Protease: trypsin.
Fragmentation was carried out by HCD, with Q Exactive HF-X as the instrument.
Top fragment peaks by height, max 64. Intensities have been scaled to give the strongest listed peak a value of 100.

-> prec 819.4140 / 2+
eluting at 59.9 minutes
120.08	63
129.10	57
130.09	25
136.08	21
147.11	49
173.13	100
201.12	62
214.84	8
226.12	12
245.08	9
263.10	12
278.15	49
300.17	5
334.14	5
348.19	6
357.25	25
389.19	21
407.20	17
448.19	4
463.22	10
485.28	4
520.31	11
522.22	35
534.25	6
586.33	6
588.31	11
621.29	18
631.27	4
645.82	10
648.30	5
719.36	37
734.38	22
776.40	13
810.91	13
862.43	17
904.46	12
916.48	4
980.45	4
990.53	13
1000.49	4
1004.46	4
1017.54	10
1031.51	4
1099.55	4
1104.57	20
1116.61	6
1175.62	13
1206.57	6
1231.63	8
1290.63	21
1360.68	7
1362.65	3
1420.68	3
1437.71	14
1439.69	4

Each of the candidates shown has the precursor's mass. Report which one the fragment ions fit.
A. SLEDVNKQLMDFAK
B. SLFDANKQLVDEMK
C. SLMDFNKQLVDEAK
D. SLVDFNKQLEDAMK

B = SLFDANKQLVDEMK.

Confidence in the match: confident, 99%
Peak annotations:
120.08,immonium F
129.10,y1-H2O
130.09,y1-NH3
147.11,y1
173.13,a2
201.12,b2
245.08,DE internal
263.10,FD internal
278.15,y2
334.14,FDA internal
348.19,b3
389.19,y3-H2O
407.20,y3
448.19,FDAN internal
463.22,b4
522.22,y4
534.25,b5
588.31,y10(2+)
621.29,y5
631.27,b6-NH3
645.82,y11(2+)
648.30,b6
719.36,y12(2+)
734.38,y6
776.40,b7
810.91,parent-NH3(2+)
862.43,y7
904.46,b8
990.53,y8
1017.54,b9
1104.57,y9
1116.61,b10
1175.62,y10
1231.63,b11
1290.63,y11
1360.68,b12
1420.68,y12-NH3
1437.71,y12